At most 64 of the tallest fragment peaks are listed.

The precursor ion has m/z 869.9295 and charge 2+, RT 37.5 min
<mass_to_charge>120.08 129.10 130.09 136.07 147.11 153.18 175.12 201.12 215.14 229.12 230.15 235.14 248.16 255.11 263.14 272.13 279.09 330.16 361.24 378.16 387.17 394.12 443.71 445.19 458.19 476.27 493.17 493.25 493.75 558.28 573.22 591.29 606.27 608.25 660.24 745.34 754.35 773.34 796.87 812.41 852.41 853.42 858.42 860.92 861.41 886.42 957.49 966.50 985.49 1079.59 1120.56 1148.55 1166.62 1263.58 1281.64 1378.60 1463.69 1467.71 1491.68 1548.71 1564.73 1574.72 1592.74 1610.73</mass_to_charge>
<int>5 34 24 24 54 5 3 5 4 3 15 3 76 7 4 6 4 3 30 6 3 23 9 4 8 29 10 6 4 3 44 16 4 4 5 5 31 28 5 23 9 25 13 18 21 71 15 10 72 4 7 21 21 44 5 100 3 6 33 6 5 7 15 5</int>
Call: DRGEDSLIVYDDLTK (confident)
Mods: none
Formula: C74H119N19O29
Calculated monoisotopic mass: 1737.8421 Da
Explained intensity: 94%
Cleavages seen: 13 of 14
Peaks accounted for: 1378.60 is b12; 248.16 is y2; 985.49 is b9; 886.42 is b8; 147.11 is y1; 1263.58 is b11; 573.22 is b5; 129.10 is y1-H2O; 1491.68 is b13; 754.35 is y6; 361.24 is y3; 476.27 is y4; 773.34 is b7; 853.42 is y7; 130.09 is y1-NH3; 136.07 is Y immonium; 812.41 is y14++; 394.12 is internal YDD; 861.41 is prec-NH3++; 1148.55 is b10; 1166.62 is y10; 860.92 is prec-H2O++; 591.29 is y5; 230.15 is y2-H2O; 1592.74 is b14; 957.49 is a9; 858.42 is a8; 966.50 is y8; 443.71 is b8++; 458.19 is b4; 1120.56 is a10; 255.11 is b2-NH3; 1574.72 is b14-H2O; 272.13 is b2; 378.16 is b7-H2O++; 1467.71 is y13; 1564.73 is a14; 796.87 is b14++; 745.34 is a7; 201.12 is internal SL; 1281.64 is y11; 215.14 is internal LT; 1079.59 is y9; 279.09 is internal YD; 263.14 is internal VY; 445.19 is internal EDSL; 387.17 is b7++; 235.14 is internal VY-CO; 229.12 is internal DL; 1463.69 is a13; 330.16 is internal DLT

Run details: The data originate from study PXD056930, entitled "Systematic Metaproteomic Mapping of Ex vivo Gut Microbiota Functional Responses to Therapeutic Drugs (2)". Experimental condition: organism: human gut metagenome; material: feces (ex vivo cultured gut microbiota). The digesting enzyme was trypsin. Instrument: Orbitrap Exploris 480 (fragmentation by HCD).